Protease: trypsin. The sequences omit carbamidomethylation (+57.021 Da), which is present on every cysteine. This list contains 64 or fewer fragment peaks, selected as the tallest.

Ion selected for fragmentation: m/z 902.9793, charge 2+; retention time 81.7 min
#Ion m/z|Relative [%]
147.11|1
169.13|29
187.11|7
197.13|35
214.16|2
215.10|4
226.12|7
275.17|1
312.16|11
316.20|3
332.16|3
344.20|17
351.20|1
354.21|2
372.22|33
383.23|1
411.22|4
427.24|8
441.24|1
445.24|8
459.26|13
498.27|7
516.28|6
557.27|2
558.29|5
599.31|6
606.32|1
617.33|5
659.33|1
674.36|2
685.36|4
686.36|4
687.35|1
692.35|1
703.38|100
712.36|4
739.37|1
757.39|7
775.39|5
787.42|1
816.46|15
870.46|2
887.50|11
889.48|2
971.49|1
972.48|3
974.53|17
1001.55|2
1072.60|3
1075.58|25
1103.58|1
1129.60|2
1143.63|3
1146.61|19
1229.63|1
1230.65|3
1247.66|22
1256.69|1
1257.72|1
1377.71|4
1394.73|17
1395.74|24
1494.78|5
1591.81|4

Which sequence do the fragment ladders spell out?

The neutral mass is 1803.944 Da for the 2+ precursor at m/z 902.9793.

y fragments, read from the C-terminus, starting with one water and one proton (19.018):
y1 147.11: +128.09 = K
y2 275.17: +128.06 = Q
y3 372.22: +97.05 = P
y4 459.26: +87.04 = S
y5 606.32: +147.06 = F
y6 703.38: +97.06 = P
y7 816.46: +113.08 = L/I
y8 887.50: +71.04 = A
y9 974.53: +87.03 = S
y10 1075.58: +101.05 = T
y11 1146.61: +71.03 = A
y12 1247.66: +101.05 = T
y13 1394.73: +147.07 = F
Last y ion to whole peptide (MH+): 410.22 = residues not identified by this step

Series: b; read from: N-terminus; start: a proton (1.007):
b2 215.10: +214.09 = maybe D + V; order not shown
b3 312.16: +97.06 = P
b4 411.22: +99.06 = V
b5 558.29: +147.07 = F
b6 659.33: +101.04 = T

From these steps alone: [214.09 Da]PVFTATSALPFSPQK. Each L may be isoleucine.

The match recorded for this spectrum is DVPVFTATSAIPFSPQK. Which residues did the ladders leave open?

DV weighs 214.095, for the gap of 214.09.
Calculated mass 1803.941 Da; observed 1803.944 Da.

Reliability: near certain, 99%
Marked peaks: {"147.11": "y1", "275.17": "y2", "372.22": "y3", "459.26": "y4", "606.32": "y5", "703.38": "y6", "816.46": "y7", "887.50": "y8", "974.53": "y9", "1075.58": "y10", "1146.61": "y11", "1247.66": "y12", "1394.73": "y13", "215.10": "b2", "312.16": "b3", "411.22": "b4", "558.29": "b5", "659.33": "b6", "354.21": "y3-H2O", "441.24": "y4-H2O", "685.36": "y6-H2O", "686.36": "y6-NH3", "870.46": "y8-NH3", "1129.60": "y11-NH3", "1230.65": "y12-NH3", "1377.71": "y13-NH3", "787.42": "y15-NH3++", "712.36": "b7-H2O", "971.49": "b10-H2O", "187.11": "a2", "383.23": "a4", "169.13": "internal VP-CO", "197.13": "internal VP", "226.12": "internal PQ", "332.16": "internal PFS", "344.20": "internal PVF", "445.24": "internal PVFT", "516.28": "internal PVFTA", "557.27": "internal PFSPQ", "617.33": "internal PVFTAT", "1395.74": "y13 isotope"}